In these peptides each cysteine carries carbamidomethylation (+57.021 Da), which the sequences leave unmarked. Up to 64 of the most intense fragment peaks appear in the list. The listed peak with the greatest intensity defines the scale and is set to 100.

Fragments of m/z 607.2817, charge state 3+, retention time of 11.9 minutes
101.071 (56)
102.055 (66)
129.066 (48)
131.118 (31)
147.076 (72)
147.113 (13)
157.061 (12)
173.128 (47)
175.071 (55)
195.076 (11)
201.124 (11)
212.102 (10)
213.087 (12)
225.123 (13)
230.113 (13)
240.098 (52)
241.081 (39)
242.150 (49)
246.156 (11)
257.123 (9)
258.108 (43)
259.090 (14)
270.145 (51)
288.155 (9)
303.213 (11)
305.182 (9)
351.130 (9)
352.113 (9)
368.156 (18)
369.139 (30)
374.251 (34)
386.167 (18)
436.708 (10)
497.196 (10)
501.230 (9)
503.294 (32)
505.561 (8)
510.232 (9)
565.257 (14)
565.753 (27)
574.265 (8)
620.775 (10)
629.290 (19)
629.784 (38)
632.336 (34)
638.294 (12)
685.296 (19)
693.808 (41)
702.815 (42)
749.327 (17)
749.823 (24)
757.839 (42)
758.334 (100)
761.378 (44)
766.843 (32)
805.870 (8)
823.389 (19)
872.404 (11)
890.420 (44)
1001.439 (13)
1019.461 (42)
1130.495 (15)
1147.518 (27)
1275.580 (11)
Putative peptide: SSLQEQQEEEEEARK (secure, 99%)
Elemental formula: C72H118N22O33; Calculated mass: 1818.8232 Da; Bond coverage: 13 of 14; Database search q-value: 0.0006; Protein: Myosin-10 (PAL_GLEAN10010236, L5JXR9); Protein positions: 1374-1388; Observed mass: 1818.823 Da; Order taken from the database: none
Identified fragments: [(101.071, "Imm-Q"), (102.055, "Imm-E"), (147.076, "a(2)+"), (147.113, "y(1)+"), (157.061, "b(2)-H2O+"), (173.128, "internal-SL-CO"), (175.071, "b(2)+"), (201.124, "internal-SL"), (230.113, "internal-QE-CO"), (240.098, "internal-QE-H2O"), (241.081, "internal-EE-H2O"), (242.150, "internal-LQ"), (257.123, "internal-QQ"), (258.108, "internal-QE"), (259.090, "internal-EE"), (270.145, "b(3)-H2O+"), (288.155, "b(3)+"), (303.213, "y(2)+"), (368.156, "internal-QEQ-H2O"), (374.251, "y(3)+"), (386.167, "internal-QEQ"), (436.708, "y(7)-H2O++"), (501.230, "y(8)-H2O++"), (503.294, "y(4)+"), (510.232, "y(8)++"), (565.257, "y(9)-H2O++"), (565.753, "y(9)-NH3++"), (574.265, "y(9)++"), (629.290, "y(10)-H2O++"), (629.784, "y(10)-NH3++"), (632.336, "y(5)+"), (638.294, "y(10)++"), (693.808, "y(11)-H2O++"), (702.815, "y(11)++"), (757.839, "y(12)-H2O++"), (758.334, "y(12)-NH3++"), (761.378, "y(6)+"), (766.843, "y(12)++"), (823.389, "y(13)++"), (872.404, "y(7)-H2O+"), (890.420, "y(7)+"), (1019.461, "y(8)+"), (1130.495, "y(9)-NH3+"), (1147.518, "y(9)+"), (1275.580, "y(10)+")]

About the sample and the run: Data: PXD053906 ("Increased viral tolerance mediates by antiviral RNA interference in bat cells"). This one is from Pteropus alecto. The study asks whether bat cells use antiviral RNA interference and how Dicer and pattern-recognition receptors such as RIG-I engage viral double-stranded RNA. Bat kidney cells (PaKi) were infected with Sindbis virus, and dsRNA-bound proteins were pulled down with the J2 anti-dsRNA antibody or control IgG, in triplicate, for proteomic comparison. PaKi cells infected with SINV-GFP (MOI 0.5, 24 h); lysates immunoprecipitated with J2 anti-dsRNA or IgG on Protein A/G beads, eluted in SDS buffer; nanoLC-MS/MS on Easy-nLC 1000 with Q Exactive; label-free intensity quantification. Experimental condition: strain: PaKi (bat kidney cell line); material: cell lysate immunoprecipitate; treatment: Sindbis virus (SINV-GFP) infection; dose: MOI 0.5; time: 24 h post infection; extract: J2 anti-dsRNA antibody pull-down. The protease here was trypsin. MS instrument: Q Exactive HF | fragmentation: HCD.